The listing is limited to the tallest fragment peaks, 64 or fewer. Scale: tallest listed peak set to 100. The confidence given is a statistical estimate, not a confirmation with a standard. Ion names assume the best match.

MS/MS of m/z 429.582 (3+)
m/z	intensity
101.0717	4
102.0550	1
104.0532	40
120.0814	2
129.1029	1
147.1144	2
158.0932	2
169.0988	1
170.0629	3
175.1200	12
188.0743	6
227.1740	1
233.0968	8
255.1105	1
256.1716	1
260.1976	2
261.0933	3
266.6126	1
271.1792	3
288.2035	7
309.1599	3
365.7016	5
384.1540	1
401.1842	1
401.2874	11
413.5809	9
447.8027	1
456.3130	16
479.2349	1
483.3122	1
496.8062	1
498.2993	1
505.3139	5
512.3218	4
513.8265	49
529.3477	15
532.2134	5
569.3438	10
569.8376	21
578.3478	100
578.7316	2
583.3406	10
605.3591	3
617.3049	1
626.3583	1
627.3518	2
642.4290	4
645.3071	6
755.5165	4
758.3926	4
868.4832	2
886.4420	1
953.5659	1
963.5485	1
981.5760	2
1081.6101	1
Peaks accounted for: 175.1200 (y1), 288.2035 (y2), 401.2874 (y3), 529.3477 (y4), 642.4290 (y5), 755.5165 (y6), 456.3130 (y7^2), 513.8265 (y8^2), 578.3478 (y9^2), 261.0933 (b2), 532.2134 (b4), 266.6126 (b4^2), 645.3071 (b5), 758.3926 (b6), 886.4420 (b7), 158.0932 (y1-17), 271.1792 (y2-17), 512.3218 (y4-17), 447.8027 (y7-17^2), 505.3139 (y8-17^2), 569.3438 (y9-18^2), 569.8376 (y9-17^2), 233.0968 (a2), 227.1740 (int. LL), 101.0717 (imm. Q), 102.0550 (imm. E), 104.0532 (imm. M)
Peptide call: MEDRLLQLLR
Chance of being right: 0.99
PTMs: none; Bond coverage: 9 of 9; Measured neutral mass: 1285.724 Da; Order taken from the database: none

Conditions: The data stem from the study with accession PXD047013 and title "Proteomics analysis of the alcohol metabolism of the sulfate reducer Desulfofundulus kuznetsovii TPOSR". The sample derives from Desulfofundulus sp. TPOSR. Sample details: strain: TPOSR (DSM 110707); genome: GCF_011393055.1; material: cells; treatment: lactate (20 mM) as electron donor; time: mid-exponential phase. Proteins were subjected to digestion with trypsin. MS2 spectra: HCD, acquired on Orbitrap Exploris 480.